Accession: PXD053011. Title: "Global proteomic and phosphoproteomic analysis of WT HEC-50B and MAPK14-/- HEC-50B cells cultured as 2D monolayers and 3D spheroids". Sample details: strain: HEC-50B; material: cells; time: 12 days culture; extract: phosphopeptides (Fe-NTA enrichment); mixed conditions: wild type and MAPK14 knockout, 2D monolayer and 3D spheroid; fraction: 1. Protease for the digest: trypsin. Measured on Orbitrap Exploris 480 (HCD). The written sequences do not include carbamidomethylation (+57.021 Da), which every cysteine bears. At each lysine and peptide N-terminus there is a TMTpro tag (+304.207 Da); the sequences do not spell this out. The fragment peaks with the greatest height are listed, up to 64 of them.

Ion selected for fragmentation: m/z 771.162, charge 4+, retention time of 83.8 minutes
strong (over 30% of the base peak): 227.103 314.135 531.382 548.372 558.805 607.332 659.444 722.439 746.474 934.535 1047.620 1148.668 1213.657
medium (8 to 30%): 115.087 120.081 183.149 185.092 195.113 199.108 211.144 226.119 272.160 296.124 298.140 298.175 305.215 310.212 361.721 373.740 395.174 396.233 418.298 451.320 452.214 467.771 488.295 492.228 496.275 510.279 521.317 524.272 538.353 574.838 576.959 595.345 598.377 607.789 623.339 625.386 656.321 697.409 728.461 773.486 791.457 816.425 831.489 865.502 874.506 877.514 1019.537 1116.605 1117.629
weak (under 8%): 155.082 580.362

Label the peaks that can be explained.
  451.320 y1 +K
  538.353 y2 +S
  625.386 y3 +S
  722.439 y4 +P
  361.721 y4++
  607.789 y8++
  656.321 y9++ +P
  418.298 b1 +L
  531.382 b2 +L
  659.444 b3 +Q
  746.474 b4 +S
  877.514 b5 +M
  934.535 b6 +G
  1047.620 b7 +L
  1148.668 b8 +T
  791.457 y5-H3PO4
  396.233 y5-H3PO4++
  510.279 y7-H3PO4++
  1116.605 y8-H3PO4
  558.805 y8-H3PO4++
  1213.657 y9-H3PO4
  607.332 y9-H3PO4++
  728.461 b4-H2O
  183.149 int. PI-CO
  185.092 int. SP
  195.113 int. PP
  199.108 int. TP
  211.144 int. PI
  227.103 int. PE
  272.160 int. GLT
  296.124 int. PES-H2O
  298.175 int. SPI
  310.212 int. PIV
  314.135 int. PES
  524.272 int. PESPI
  623.339 int. PESPIV
  305.215 tag ion

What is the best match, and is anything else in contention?
1. LLQSMGLTPESPIVPPPMS(ph)PSSK	0.99

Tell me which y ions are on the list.
y1, y2, y3, y4, y8 and y9.

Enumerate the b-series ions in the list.
b1, b2, b3, b4, b5, b6, b7 and b8.